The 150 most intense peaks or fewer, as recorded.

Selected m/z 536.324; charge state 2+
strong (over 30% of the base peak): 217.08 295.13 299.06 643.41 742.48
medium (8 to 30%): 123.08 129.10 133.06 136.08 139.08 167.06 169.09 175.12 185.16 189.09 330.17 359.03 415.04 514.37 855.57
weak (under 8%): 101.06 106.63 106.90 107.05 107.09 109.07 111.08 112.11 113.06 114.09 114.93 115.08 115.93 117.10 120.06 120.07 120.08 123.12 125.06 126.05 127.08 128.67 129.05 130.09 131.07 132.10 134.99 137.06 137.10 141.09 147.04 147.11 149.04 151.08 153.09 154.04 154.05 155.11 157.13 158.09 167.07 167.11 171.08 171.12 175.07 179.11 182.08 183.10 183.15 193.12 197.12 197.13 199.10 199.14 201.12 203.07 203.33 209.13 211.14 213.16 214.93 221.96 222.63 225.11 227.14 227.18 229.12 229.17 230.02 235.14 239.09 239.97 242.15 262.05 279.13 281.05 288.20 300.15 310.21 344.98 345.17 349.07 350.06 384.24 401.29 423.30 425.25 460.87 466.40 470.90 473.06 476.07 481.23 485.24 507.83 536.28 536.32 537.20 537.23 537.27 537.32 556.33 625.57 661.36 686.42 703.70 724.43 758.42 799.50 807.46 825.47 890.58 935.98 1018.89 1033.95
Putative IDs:
#1 SELVELLIR - 0.99
Chemical formula: C48H86N12O15; Calculated mass: 1070.6336 Da; Explained intensity: 28%; Bonds covered: 7 of 8; Observed mass: 1070.633 Da; Residues the ladder does not order: S1-E2
Marked peaks: y1-NH3 158.09; y1 175.12; a2 189.09; b2 217.08; y2 288.20; b3 330.17; y3 401.29; y4 514.37; p²⁺ 536.32; y5 643.41; y6 742.48; y7 855.57

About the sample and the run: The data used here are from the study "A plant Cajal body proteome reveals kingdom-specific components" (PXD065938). organism=Nicotiana benthamiana. Recorded for this sample: material: leaf; extract: streptavidin-enriched biotinylated proteins; treatment: biotin labelling; method: Q Exactive HF, top7; pooled peak list. Peptides were generated by digestion with trypsin. Where isotope peaks gave a fragment's charge, it was converted to its singly charged m/z.